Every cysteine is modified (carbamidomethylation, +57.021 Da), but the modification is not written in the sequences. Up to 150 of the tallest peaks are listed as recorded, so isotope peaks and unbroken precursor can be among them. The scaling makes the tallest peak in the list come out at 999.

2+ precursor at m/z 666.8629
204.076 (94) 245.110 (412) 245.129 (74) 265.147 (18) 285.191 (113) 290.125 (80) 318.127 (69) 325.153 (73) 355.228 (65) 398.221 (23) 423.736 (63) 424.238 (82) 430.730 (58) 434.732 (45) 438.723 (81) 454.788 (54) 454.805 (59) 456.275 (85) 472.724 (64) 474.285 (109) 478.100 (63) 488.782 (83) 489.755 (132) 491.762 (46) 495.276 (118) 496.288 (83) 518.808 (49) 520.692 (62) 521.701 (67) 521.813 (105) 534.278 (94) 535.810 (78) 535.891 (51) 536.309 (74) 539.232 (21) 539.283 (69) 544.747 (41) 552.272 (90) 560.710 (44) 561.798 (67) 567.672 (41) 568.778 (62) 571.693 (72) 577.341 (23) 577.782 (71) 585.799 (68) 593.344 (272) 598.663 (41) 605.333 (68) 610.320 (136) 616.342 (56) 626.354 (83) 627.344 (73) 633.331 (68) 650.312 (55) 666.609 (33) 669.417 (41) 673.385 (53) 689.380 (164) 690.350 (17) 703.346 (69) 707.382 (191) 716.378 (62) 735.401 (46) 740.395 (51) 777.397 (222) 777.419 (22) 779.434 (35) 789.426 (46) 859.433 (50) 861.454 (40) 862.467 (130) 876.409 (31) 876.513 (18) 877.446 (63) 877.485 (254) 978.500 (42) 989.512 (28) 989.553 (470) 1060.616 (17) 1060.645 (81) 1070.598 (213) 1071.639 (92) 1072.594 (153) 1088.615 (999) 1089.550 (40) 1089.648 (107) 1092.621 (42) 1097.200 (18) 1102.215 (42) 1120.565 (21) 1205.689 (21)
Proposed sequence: LVAATHNPGKVPE
Confidence: 99%
Other candidates: n/a
Mods: none | Molecular formula: C59H97N17O18 | Error: -6.4 ppm | Explained intensity: 48% | Backbone bonds with an ion: 9 of 12 | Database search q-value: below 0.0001 | From protein: dITP/XTP pyrophosphatase (CC_0146, Q9ABS4) | Position in protein: 5-17 | Species: Caulobacter vibrioides | Neutral mass: 1331.711 Da | Peptide ends: one end was not made by the enzyme
Peak annotations: b11 = 1088.615 | b10 = 989.553 | y2 = 245.110 | b6 = 593.344 | b11-H2O = 1070.598 | b7 = 707.382 | b7-H2O = 689.380 | y12²⁺ = 610.320 | y9²⁺ = 489.755 | b10²⁺ = 495.276 | int(GKV) = 285.191 | y11-NH3²⁺ = 552.272 | b5 = 456.275 | y6 = 626.354 | b11-H2O²⁺ = 535.810 | b11-H2O²⁺ 13C = 536.309 | b4 = 355.228 | y8 = 877.446 | y7 = 740.395 | y8-H2O = 859.433 | y9 = 978.500 | b9 = 861.454 | y11 = 1120.565 | b7-NH3 = 690.350 | a11 = 1060.616

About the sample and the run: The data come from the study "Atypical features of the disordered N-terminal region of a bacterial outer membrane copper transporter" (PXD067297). The origin of the sample is Caulobacter vibrioides NA1000. Experimental condition: strain: NA1000; medium: PYE. The peptides result from digestion with trypsin. These spectra were measured on timsTOF Pro.